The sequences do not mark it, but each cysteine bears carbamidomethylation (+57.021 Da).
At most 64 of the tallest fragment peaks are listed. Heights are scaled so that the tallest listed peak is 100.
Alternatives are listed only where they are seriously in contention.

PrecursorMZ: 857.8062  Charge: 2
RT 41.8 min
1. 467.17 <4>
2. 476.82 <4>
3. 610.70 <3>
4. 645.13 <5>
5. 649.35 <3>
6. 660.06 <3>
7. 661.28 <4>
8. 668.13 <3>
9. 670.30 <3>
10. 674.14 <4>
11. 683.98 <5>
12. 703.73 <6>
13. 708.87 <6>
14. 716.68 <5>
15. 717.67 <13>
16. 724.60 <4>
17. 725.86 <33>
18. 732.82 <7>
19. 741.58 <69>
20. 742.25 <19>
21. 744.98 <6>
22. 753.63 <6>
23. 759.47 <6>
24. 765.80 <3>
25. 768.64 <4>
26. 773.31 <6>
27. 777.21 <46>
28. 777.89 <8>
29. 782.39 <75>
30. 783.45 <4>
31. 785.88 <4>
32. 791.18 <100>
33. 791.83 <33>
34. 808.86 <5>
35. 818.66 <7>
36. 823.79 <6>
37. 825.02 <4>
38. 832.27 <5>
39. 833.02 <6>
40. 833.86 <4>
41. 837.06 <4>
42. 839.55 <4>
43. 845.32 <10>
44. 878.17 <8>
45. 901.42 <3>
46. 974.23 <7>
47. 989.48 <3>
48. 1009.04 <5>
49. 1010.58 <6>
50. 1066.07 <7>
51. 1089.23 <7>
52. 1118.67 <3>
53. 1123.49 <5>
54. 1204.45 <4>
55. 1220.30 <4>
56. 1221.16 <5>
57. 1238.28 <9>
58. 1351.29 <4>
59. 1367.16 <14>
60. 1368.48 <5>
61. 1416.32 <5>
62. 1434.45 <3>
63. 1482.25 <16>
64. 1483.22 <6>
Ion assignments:
791.18  b(14)(2+)
782.39  b(14)-H2O(2+)
741.58  b(13)(2+)
1482.25  b(13)
1367.16  b(12)
1238.28  b(11)
878.17  b(7)
1089.23  y(10)
974.23  y(9)
1483.22  b(13) M+1
837.06  y(8)
1351.29  y(12)
467.17  a(4)
Ranking:
1) FSEMMDHMGGDEDVD | almost certain, 99%
Modified residues: none
Molecular formula: C68H99N17O29S3
Theoretical neutral mass: 1713.5957 Da
Precursor error: +1.3 ppm
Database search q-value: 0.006
From protein: Prostaglandin E synthase 3 (Ptges3, Q9R0Q7)
Organism: Mus musculus
Observed mass: 1713.598 Da
Peptide ends: one end was not made by the enzyme
Order not shown by the fragments: F1-E3, M8-D11

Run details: Sampled organism(s): Mus musculus. Conditions of this sample: run type: fraction series; material: testis; extract: phosphopeptides, SCX-IMAC enrichment; fraction: 4. Digestion of the proteins employed trypsin. Fragmentation by CID; spectra measured on LTQ Orbitrap. The fragment scans are low resolution (about ±0.5 m/z).